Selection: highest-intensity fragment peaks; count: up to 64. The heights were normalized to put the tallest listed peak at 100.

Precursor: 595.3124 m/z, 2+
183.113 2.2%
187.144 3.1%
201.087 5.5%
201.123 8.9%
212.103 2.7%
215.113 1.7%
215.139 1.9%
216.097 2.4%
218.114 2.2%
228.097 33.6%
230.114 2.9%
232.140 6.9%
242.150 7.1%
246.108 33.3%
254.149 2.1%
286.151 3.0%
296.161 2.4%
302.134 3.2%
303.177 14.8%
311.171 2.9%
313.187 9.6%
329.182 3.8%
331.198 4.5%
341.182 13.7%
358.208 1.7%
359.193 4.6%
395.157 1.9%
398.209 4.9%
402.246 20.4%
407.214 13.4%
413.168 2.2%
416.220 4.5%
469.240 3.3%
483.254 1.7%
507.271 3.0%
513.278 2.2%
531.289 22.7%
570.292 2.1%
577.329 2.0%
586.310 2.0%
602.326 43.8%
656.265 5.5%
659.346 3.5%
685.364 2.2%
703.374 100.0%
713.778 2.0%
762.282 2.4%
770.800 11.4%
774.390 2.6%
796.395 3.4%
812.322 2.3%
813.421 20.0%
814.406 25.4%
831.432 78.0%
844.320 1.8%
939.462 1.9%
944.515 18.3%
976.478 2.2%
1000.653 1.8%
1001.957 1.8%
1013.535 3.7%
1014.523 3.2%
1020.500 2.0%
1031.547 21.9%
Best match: SASLQTAEVAGR
Match confidence: 99%
Mods: none | Calculated monoisotopic mass: 1188.6099 Da | Mass error: +0.3 ppm | Intensity explained: 87% | Backbone bonds with an ion: 9 of 11 | Species: Chlorobaculum tepidum | Residues whose order the peaks leave open: S1-A2, G11-R12
Fragment ions: y7 (703.37), y8 (831.43), y6 (602.33), b3-H2O (228.10), b3 (246.11), y8-NH3 (814.41), y5 (531.29), y10 (1031.55), y4 (402.25), y8-H2O (813.42), y9 (944.52), y3 (303.18), b4-H2O (341.18), y8-H2O 2+ (407.21), SL internal (201.12), LQ internal (242.15), y2 (232.14), AE internal (201.09), b4 (359.19), a4 (331.20), y8 2+ (416.22), SLQ internal (329.18), y10-H2O (1013.54), b5-H2O (469.24), y10-NH3 (1014.52), TAE internal (302.13), y3-NH3 (286.15), y10-H2O 2+ (507.27), QT internal (230.11), SLQ-H2O internal (311.17), QT-H2O internal (212.10), y7-H2O (685.36), y5-H2O (513.28), a3 (218.11), SL-H2O internal (183.11), b6-H2O (570.29), prec-H2O 2+ (586.31), y2-NH3 (215.11)

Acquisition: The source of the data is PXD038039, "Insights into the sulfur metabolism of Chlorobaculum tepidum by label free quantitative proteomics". In terms of species, the sample is from Chlorobaculum tepidum TLS. Experimental condition: material: whole cell lysate; time: 20 hours post incubation. The peptides result from digestion with trypsin. Frag. method: HCD.